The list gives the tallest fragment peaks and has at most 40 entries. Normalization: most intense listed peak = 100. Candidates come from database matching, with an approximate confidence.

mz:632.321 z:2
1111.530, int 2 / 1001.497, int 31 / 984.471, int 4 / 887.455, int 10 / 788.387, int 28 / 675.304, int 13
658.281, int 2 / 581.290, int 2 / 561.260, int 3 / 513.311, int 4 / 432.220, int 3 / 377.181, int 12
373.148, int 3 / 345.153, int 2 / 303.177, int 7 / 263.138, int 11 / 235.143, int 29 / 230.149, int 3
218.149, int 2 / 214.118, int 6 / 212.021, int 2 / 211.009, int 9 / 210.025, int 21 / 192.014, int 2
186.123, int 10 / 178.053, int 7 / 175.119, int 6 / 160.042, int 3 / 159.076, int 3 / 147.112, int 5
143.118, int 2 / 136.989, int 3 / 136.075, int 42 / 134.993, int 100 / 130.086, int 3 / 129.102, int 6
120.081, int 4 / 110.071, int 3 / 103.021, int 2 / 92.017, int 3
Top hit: YVNVLNEEQR (secure, 99%)
Molecular formula: C54H86N16O19
Explained intensity: 52%
Bond coverage: 8 of 9
Protein match: Catalase (CAT, P04040)
Location: 447-456
Species: Homo sapiens
Precursor neutral mass: 1262.627 Da
Specificity: one end was not made by the enzyme
Interpreted peaks: y1 = 175.119, y2 = 303.177, y3 = 432.220, y4 = 561.260, y5 = 675.304, y6 = 788.387, y7 = 887.455, y8 = 1001.497, b2 = 263.138, b3 = 377.181, y5-NH3 = 658.281, y8-NH3 = 984.471, a2 = 235.143, internal-VN-CO = 186.123, internal-VN = 214.118, imm Y = 136.075

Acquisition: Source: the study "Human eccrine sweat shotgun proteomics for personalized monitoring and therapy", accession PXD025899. Sample: Homo sapiens. Experimental condition: material: eccrine sweat; clinical group: healthy. The digesting enzyme was trypsin. Spectra were acquired on Q Exactive Plus. Fragments with a clear isotope pattern were recalculated as singly charged ions.